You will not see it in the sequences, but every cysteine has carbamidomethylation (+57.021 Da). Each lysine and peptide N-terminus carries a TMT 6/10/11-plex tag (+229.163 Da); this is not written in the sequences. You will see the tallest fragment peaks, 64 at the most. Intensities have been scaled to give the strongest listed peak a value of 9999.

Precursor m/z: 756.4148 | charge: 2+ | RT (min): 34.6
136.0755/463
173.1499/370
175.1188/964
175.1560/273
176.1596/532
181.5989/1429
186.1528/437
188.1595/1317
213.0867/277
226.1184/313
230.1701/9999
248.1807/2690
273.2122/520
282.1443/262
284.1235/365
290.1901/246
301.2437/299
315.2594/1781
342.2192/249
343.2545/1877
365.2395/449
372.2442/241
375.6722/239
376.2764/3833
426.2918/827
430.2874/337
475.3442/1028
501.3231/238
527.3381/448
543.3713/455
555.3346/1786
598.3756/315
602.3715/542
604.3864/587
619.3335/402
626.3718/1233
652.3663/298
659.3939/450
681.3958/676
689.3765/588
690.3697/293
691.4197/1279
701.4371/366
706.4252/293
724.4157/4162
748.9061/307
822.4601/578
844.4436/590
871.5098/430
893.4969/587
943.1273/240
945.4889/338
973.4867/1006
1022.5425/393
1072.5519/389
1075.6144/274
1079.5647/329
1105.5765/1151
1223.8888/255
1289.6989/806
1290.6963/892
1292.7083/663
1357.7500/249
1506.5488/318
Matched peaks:
230.1701 → cleaved tag
315.2594 → a1
343.2545 → b1
376.2764 → y1
426.2918 → b2-CH4SO
475.3442 → y2
555.3346 → b3-CH4SO
604.3864 → y3
619.3335 → b3
626.3718 → b4-CH4SO
690.3697 → b4
691.4197 → y4
724.4157 → parent-CH4SO++
822.4601 → y5
844.4436 → b6-CH4SO
893.4969 → y6
973.4867 → b7-CH4SO
1022.5425 → y7
1072.5519 → b8-CH4SO
1105.5765 → y8-CH4SO
Peptide candidates:
1. LM[+15.9949]EAMSEVK 99%
Modifications: oxidation on M2; Calculated mass: 1510.8141 Da; Source protein: Vacuolar protein sorting-associated protein 33B (Vps33b, Q63616); Taxon: Rattus norvegicus; Neutral mass: 1510.815 Da; Residues whose order the peaks leave open: none

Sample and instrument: The sample comes from Rattus norvegicus. Recorded for this sample: material: whole brain. enzyme=trypsin. Note that the data were acquired on Orbitrap Fusion with HCD fragmentation.